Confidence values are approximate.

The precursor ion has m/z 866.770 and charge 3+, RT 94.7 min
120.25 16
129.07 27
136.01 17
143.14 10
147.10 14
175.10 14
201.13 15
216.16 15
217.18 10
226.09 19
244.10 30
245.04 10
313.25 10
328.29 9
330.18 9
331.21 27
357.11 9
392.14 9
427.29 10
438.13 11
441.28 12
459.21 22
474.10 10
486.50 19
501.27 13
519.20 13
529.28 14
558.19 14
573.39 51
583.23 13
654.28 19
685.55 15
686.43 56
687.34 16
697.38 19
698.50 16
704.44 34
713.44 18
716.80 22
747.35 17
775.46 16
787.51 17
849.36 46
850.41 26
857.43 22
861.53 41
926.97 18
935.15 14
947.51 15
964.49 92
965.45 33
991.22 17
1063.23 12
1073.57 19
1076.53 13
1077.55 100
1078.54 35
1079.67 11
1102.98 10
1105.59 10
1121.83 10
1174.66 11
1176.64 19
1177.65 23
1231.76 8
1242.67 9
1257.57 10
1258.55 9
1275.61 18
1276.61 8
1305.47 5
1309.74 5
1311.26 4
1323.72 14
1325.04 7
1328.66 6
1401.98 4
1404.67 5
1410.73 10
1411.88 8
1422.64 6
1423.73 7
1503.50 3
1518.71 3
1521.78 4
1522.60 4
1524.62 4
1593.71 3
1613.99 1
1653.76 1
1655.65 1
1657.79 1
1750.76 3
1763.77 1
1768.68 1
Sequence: SSSQEVEAKELSFVLDYINQSPK 99%
Molecular formula: C114H180N28O41 | Theoretical neutral mass: 2597.2861 Da | Bonds covered: 15 of 22 | From protein: WD repeat-containing protein 75 (WDR75, Q8IWA0) | Protein's organism: Homo sapiens | Neutral mass: 2597.288 Da | Residues whose order the peaks leave open: S3-E5, A8-L11, S21-P22
Peaks accounted for: [(129.07, "y1-H2O"), (136.01, "imm Y"), (147.10, "y1"), (175.10, "b2"), (226.09, "y2-H2O"), (244.10, "y2 or b3-H2O"), (313.25, "y3-H2O"), (331.21, "y3"), (441.28, "y4-H2O"), (459.21, "y4"), (501.27, "b5-H2O"), (519.20, "b5"), (573.39, "y5"), (686.43, "y6"), (687.34, "y6 iso1"), (747.35, "b7"), (849.36, "y7"), (850.41, "y7 iso1"), (926.97, "y16^2"), (964.49, "y8"), (965.45, "y8 iso1"), (991.22, "y17^2"), (1077.55, "y9"), (1078.54, "y9 iso1"), (1176.64, "y10"), (1257.57, "b12-H2O"), (1258.55, "b12-H2O iso1"), (1275.61, "b12"), (1276.61, "b12 iso1"), (1323.72, "y11"), (1404.67, "b13-H2O"), (1410.73, "y12"), (1411.88, "y12 iso1"), (1422.64, "b13"), (1521.78, "b14"), (1522.60, "b14 iso1")]

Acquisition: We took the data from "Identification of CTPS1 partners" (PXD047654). Biological source: Homo sapiens. The study asks which proteins associate with the CTP synthetase CTPS1. GFP-tagged CTPS1 or GFP alone was stably expressed in CTPS1-knockout HEK293T cells and pulled down with anti-GFP beads for interactor identification by LC-MS/MS, with four independent samples per bait. Sample conditions: strain: HEK293T; material: cells; extract: GFP-Trap immunoprecipitate, on-bead tryptic digest. Enzymatic digestion was performed using trypsin. For these measurements the instrument was Orbitrap Fusion and fragmentation was done by HCD. The fragment scans are low resolution (about ±0.5 m/z).